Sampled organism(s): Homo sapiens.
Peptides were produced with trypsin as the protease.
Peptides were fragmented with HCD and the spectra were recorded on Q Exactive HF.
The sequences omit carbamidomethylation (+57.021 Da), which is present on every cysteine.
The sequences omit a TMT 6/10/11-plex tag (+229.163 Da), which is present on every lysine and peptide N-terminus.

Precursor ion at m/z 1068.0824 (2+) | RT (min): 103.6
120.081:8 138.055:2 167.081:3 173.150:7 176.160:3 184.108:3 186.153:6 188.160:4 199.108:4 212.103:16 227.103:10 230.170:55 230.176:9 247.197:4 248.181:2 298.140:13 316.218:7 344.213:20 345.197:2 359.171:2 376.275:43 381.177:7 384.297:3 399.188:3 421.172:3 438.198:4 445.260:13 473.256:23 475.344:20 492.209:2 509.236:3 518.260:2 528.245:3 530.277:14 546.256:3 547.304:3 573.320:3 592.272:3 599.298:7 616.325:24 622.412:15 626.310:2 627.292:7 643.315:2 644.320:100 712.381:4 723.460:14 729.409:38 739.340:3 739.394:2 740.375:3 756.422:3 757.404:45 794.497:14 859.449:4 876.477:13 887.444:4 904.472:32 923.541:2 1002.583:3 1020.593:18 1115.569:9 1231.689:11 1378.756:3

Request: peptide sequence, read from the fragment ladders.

The precursor ion at m/z 1068.0824 carries charge 2+, so its neutral mass is 2134.150 Da.

y ladder, read from the C-terminal end, beginning with water plus a proton (19.018):
y1 376.275: +357.257 = K(+229.16)
y2 475.344: +99.069 = V
y3 622.412: +147.068 = F
y4 723.460: +101.048 = T
y5 794.497: +71.037 = A
y6 923.541: +129.044 = E
y7 1020.593: +97.052 = P
y9 1231.689: +211.096 = perhaps N + P (order unknown)
y10 1378.756: +147.067 = F
How far from the last y ion to MH+? 756.40 = unidentified residues

Reading from the N-terminal end, the b series starts at a proton (1.007):
b1 344.213: +343.206 = N with the terminal +229.16
b2 473.256: +129.043 = E
b3 530.277: +57.021 = G
b4 644.320: +114.043 = N
b5 757.404: +113.084 = L/I
b6 904.472: +147.068 = F
b8 1115.569: +211.097 = perhaps N + P (order unknown)

Sequence with mass gaps: NEGNLF[211.097]PEATFVK. Mass does not tell L from I, so L stands for either.

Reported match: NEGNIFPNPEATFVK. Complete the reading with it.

PN weighs 211.096, for the gap of 211.097.
Peptide mass: 2134.146 Da (calculated).

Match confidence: 99%
Peaks accounted for: 376.275 = y1 +K, 475.344 = y2 +V, 622.412 = y3 +F, 723.460 = y4 +T, 794.497 = y5 +A, 923.541 = y6 +E, 1020.593 = y7 +P, 1231.689 = y9 +PN, 1378.756 = y10 +F, 344.213 = b1 +N, 473.256 = b2 +E, 530.277 = b3 +G, 644.320 = b4 +N, 757.404 = b5 +I, 904.472 = b6 +F, 1115.569 = b8 +PN, 1002.583 = y7-H2O, 626.310 = b4-H2O, 627.292 = b4-NH3, 739.394 = b5-H2O, 740.375 = b5-NH3, 887.444 = b6-NH3, 316.218 = a1, 445.260 = a2, 616.325 = a4, 729.409 = a5, 876.477 = a6, 184.108 = internal PN-CO, 199.108 = internal PE-CO, 212.103 = internal PN, 227.103 = internal PE, 298.140 = internal PEA, 359.171 = internal FPN, 399.188 = internal PEAT, 438.198 = internal PNPE, 509.236 = internal PNPEA, 546.256 = internal PEATF, 120.081 = imm F, 230.170 = whole tag